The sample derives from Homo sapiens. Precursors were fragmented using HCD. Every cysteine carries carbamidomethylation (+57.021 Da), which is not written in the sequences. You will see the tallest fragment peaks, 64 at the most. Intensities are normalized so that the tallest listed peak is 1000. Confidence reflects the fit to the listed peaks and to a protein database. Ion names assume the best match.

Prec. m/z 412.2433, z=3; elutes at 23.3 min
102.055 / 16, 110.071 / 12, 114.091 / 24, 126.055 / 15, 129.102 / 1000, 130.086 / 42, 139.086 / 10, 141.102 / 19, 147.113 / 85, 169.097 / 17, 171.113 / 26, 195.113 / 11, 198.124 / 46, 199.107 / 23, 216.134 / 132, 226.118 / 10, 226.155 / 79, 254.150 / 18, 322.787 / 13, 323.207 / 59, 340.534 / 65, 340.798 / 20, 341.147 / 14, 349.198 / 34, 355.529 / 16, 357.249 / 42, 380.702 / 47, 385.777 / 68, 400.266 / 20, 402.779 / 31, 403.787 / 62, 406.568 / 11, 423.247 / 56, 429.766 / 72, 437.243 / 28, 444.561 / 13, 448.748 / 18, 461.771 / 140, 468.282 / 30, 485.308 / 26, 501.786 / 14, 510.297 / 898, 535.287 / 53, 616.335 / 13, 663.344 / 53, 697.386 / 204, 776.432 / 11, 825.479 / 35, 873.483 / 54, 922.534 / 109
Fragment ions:
| m/z | ion |
|---|---|
| 129.102 | y1-H2O+ |
| 130.086 | y1-NH3+ |
| 147.113 | y1+ |
| 195.113 | internal PP |
| 198.124 | b2-H2O+ |
| 199.107 | b2-NH3+ |
| 216.134 | b2+ |
| 226.118 | internal QP |
| 226.155 | internal KP |
| 323.207 | internal KPP |
| 340.534 | y9+++ |
| 341.147 | internal PDQ |
| 349.198 | y6++ |
| 357.249 | y3+ |
| 406.568 | p-NH3+++ |
| 461.771 | y8++ |
| 468.282 | y4-NH3+ |
| 485.308 | y4+ |
| 501.786 | y9-NH3++ |
| 510.297 | y9++ |
| 535.287 | internal PPKPD |
| 663.344 | internal PPKPDQ |
| 697.386 | y6+ |
| 825.479 | y7+ |
| 922.534 | y8+ |
Ranked matches:
  SKPPKPDQPLK - almost certain
Formula: C56H95N15O16; Theoretical neutral mass: 1233.7081 Da; Share of listed intensity explained: 82%; Cleavages seen: 7 of 10; Species: Homo sapiens